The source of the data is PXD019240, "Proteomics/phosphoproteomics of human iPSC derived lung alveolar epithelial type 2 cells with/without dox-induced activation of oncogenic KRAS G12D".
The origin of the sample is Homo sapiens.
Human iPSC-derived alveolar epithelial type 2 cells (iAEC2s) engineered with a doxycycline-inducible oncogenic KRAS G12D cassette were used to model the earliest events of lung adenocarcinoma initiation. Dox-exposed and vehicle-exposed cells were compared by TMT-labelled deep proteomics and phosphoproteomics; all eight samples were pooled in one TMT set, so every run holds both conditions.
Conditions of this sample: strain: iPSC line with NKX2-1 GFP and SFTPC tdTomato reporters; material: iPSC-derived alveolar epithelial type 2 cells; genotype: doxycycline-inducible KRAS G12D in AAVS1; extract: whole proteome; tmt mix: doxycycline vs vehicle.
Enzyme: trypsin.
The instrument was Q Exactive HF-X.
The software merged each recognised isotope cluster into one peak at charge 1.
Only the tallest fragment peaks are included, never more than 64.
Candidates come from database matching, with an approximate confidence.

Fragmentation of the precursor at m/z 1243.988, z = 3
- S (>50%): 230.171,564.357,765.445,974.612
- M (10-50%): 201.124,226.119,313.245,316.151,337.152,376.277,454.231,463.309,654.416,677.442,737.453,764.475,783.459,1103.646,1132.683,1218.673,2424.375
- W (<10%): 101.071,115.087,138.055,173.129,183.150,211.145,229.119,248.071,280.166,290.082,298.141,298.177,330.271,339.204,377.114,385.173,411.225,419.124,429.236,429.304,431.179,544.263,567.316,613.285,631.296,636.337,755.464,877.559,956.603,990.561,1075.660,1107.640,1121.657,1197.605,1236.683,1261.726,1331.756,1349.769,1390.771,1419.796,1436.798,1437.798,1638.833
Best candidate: EPQAK(+229.16)PQLDLSIDSLDLSC(+57.02)EEGTPLSITSK(+229.16)
Chance of being right: 99%
Calculated mass: 3728.9436 Da
Matched intensity: 89%
Backbone bonds with an ion: 16 of 29
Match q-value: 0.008
Precursor neutral mass: 3728.942 Da
Residues whose order the peaks leave open: E1-K5, P6-L8, I12-C19
Explained peaks: 101.071 immonium Q; 173.129 int LS-CO; 183.150 int PL-CO; 201.124 int LS; 211.145 int PL; 226.119 int PQ; 229.119 int LD; 230.171 cleaved tag; 248.071 int SC(+57.02); 280.166 int PLS-H2O; 290.082 int C(+57.02)E; 298.141 int DLS-H2O; 298.177 int PLS; 316.151 int DLS; 337.152 b3-H2O; 339.204 int PQL; 376.277 y1; 377.114 int SC(+57.02)E; 385.173 int EGTP; 419.124 int C(+57.02)EE; 429.236 int LDLS; 429.304 int AK(+229.16); 431.179 int DSLD; 454.231 int PQLD; 463.309 y2; 564.357 y3; 567.316 int PQLDL; 654.416 int PQAK(+229.16); 677.442 y4; 755.464 a5; 764.475 y5; 765.445 b5-H2O; 783.459 b5; 877.559 y6; 956.603 y7-H2O; 974.612 y7; 990.561 b7-H2O; 1075.660 y8; 1103.646 b8-H2O; 1121.657 b8; 1132.683 y9; 1218.673 b9-H2O; 1236.683 b9; 1261.726 y10; 1331.756 b10-H2O; 1349.769 b10; 1390.771 y11; 1436.798 b11; 1437.798 b11 iso1